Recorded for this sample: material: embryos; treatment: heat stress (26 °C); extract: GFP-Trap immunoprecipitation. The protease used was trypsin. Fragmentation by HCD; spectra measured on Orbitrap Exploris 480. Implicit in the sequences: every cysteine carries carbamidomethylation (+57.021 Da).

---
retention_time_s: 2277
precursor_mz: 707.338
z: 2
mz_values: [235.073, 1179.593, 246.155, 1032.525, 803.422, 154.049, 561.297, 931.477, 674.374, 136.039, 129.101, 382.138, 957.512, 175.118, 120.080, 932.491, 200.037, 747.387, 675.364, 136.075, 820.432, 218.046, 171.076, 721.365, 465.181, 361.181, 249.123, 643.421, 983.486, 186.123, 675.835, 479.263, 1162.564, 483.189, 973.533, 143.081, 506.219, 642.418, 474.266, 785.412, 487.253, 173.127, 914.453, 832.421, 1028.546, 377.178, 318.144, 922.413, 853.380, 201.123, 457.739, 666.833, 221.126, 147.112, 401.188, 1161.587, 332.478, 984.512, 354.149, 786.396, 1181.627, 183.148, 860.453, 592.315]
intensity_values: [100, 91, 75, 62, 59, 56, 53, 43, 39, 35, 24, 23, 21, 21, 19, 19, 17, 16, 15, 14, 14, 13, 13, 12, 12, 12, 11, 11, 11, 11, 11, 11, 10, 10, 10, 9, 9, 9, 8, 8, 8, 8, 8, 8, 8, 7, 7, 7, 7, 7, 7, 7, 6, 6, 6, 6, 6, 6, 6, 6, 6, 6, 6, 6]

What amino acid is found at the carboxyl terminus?
R, arginine.

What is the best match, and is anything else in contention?
SM[Oxidation]FTQEISLDAR - almost certain, 99%

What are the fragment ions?
235.073 (b2), 1179.593 (y10), 246.155 (y2), 1032.525 (y9), 803.422 (y7), 561.297 (y5), 931.477 (y8), 674.374 (y6), 382.138 (b3), 175.118 (y1), 120.080 (immonium F), 171.076 (b2-CH4SO), 465.181 (b4-H2O), 361.181 (y3), 249.123 (FT internal), 1162.564 (y10-NH3), 483.189 (b4), 506.219 (FTQE internal), 474.266 (y4), 785.412 (y7-H2O), 173.127 (IS-CO internal), 914.453 (y8-NH3), 377.178 (FTQ internal), 318.144 (b3-CH4SO), 201.123 (IS internal), 221.126 (FT-CO internal), 1161.587 (y10-H2O), 354.149 (a3), 786.396 (y7-NH3)

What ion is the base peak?
Peak m/z 235.073 -> b2: the first 2 residues (SM), charge 1+.

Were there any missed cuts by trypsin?
None.

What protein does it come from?
K Homology domain-containing protein (vgln-1, Q17832), residues 1076 to 1087.

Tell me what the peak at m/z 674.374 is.
The identity of the m/z 674.374 peak is y6: the last 6 residues (ISLDAR), charge 1+.